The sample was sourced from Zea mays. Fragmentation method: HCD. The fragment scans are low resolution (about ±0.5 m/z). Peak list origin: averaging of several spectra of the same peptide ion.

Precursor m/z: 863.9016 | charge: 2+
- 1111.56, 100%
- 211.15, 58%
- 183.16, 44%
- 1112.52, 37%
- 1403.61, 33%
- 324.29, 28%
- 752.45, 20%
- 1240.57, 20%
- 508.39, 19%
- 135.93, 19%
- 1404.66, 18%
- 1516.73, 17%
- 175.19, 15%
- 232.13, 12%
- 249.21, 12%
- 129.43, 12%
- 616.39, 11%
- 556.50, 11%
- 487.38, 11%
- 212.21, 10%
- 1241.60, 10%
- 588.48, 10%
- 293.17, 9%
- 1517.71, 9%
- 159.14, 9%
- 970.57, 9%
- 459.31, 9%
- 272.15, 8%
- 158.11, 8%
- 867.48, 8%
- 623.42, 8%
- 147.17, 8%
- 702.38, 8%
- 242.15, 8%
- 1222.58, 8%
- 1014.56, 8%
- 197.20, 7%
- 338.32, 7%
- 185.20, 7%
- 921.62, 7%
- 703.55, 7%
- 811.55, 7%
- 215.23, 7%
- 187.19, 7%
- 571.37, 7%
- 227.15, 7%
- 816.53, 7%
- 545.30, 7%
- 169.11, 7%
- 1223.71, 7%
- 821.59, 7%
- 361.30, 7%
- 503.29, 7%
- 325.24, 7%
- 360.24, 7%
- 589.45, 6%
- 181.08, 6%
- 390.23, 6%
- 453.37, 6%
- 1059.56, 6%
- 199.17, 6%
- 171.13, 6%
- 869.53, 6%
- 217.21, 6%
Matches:
  PLLYEPFDEDFEGR (99%)
Formula: C80H111N17O26; Intensity explained: 67%
Ions assigned:
- 1111.56, 100% [y9]
- 211.15, 58% [b2]
- 183.16, 44% [a2]
- 1112.52, 37% [y9 isotope]
- 1403.61, 33% [y11]
- 324.29, 28% [b3]
- 752.45, 20% [y6]
- 1240.57, 20% [y10]
- 508.39, 19% [y4]
- 135.93, 19% [none]
- 1404.66, 18% [y11 isotope]
- 1516.73, 17% [y12]
- 175.19, 15% [y1]
- 232.13, 12% [y2]
- 249.21, 12% [none]
- 129.43, 12% [none]
- 616.39, 11% [b5]
- 556.50, 11% [y9^2+]
- 487.38, 11% [b4]
- 212.21, 10% [none]
- 1241.60, 10% [y10 isotope]
- 588.48, 10% [a5]
- 293.17, 9% [none]
- 1517.71, 9% [y12 isotope]
- 159.14, 9% [none]
- 970.57, 9% [none]
- 459.31, 9% [a4]
- 272.15, 8% [none]
- 158.11, 8% [y1-NH3]
- 867.48, 8% [y7]
- 623.42, 8% [y5]
- 147.17, 8% [none]
- 702.38, 8% [y11^2+]
- 242.15, 8% [none]
- 1222.58, 8% [y10-H2O]
- 1014.56, 8% [y8]
- 197.20, 7% [none]
- 338.32, 7% [none]
- 185.20, 7% [none]
- 921.62, 7% [none]
- 703.55, 7% [none]
- 811.55, 7% [none]
- 215.23, 7% [y2-NH3]
- 187.19, 7% [none]
- 571.37, 7% [none]
- 227.15, 7% [none]
- 816.53, 7% [none]
- 545.30, 7% [none]
- 169.11, 7% [none]
- 1223.71, 7% [y10-H2O isotope]
- 821.59, 7% [none]
- 361.30, 7% [y3]
- 503.29, 7% [none]
- 325.24, 7% [none]
- 360.24, 7% [none]
- 589.45, 6% [none]
- 181.08, 6% [none]
- 390.23, 6% [none]
- 453.37, 6% [none]
- 1059.56, 6% [none]
- 199.17, 6% [none]
- 171.13, 6% [none]
- 869.53, 6% [none]
- 217.21, 6% [none]